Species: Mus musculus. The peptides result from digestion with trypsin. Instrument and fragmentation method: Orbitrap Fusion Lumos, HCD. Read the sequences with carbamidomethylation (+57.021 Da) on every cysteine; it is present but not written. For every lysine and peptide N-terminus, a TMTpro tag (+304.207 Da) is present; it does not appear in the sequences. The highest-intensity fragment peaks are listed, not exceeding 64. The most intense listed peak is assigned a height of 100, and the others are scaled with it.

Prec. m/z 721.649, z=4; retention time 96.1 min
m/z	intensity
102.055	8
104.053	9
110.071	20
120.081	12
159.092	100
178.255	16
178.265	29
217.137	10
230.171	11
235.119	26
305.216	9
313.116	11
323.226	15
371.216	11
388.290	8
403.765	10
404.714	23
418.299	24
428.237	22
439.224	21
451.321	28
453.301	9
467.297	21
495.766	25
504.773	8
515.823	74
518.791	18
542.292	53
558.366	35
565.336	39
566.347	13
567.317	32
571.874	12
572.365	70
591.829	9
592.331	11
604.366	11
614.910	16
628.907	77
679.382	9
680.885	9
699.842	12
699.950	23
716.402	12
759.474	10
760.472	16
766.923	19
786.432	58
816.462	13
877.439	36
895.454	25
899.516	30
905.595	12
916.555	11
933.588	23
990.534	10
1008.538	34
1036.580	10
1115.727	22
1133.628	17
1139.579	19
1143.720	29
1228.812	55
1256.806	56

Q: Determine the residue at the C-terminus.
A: Lysine, written K.

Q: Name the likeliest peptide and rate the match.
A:
1. LM(ox)NESLMLVTALNPHIGYDK (confidence 99%)

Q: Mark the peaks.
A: 102.055 [imm. E], 104.053 [imm. M], 110.071 [imm. H], 305.216 [whole tag], 418.299 [b_1], 451.321 [y_1], 518.791 [y_6^2], 565.336 [b_2], 566.347 [y_2], 567.317 [y_7^2], 679.382 [b_3], 680.885 [y_9^2], 716.402 [y_10^2], 766.923 [y_11^2], 786.432 [y_4], 816.462 [y_12^2], 877.439 [b_5-H2O], 895.454 [b_5], 899.516 [y_5], 990.534 [b_6-H2O], 1008.538 [b_6], 1036.580 [y_6], 1133.628 [y_7], 1139.579 [b_7]

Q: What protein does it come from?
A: Fumarate hydratase, mitochondrial (Fh, P97807), residues 445 to 464; number of other genes with the same peptide: 1.

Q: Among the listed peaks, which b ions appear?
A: b1, b2, b3, b5, b6 and b7.

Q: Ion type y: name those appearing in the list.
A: y1, y2, y4, y5, y6, y7, y9, y10, y11 and y12.